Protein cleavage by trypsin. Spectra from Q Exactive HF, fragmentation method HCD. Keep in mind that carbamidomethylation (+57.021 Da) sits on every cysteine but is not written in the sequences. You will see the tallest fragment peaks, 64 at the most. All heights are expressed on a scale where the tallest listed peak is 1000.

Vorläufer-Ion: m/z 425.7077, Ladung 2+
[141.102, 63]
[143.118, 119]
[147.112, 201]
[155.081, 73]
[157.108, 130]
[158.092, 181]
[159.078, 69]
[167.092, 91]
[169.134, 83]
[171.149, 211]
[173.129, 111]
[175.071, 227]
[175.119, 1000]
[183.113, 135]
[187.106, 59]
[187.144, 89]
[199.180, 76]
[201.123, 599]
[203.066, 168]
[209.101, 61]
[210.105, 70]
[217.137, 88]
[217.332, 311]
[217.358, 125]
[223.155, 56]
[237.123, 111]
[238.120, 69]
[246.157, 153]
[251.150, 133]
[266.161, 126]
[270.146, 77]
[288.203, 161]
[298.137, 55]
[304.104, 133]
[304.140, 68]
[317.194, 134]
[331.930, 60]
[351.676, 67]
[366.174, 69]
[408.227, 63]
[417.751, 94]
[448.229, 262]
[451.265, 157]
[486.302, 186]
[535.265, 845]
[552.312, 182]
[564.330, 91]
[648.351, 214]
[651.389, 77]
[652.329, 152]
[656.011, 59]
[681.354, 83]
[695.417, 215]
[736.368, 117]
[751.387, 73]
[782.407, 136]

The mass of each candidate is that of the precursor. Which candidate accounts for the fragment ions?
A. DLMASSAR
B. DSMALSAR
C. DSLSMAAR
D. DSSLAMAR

Answer: C
Ion types: b and y; matched: 2 for A, 4 for B, 7 for C and 5 for D.

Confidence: near certain
Assigned peaks: 175.12 -> y1; 535.27 -> y5; 448.23 -> y4; 175.07 -> a2; 648.35 -> y6; 158.09 -> y1-NH3; 203.07 -> b2; 246.16 -> y2; 317.19 -> y3; 157.11 -> y1-H2O; 298.14 -> b3-H2O
Apparently also in the isolation window: DLHKTETYLR (3+, m/z 425.89): 288.20 -> y2; 451.27 -> y3; 552.31 -> y4; 681.35 -> y5; 782.41 -> y6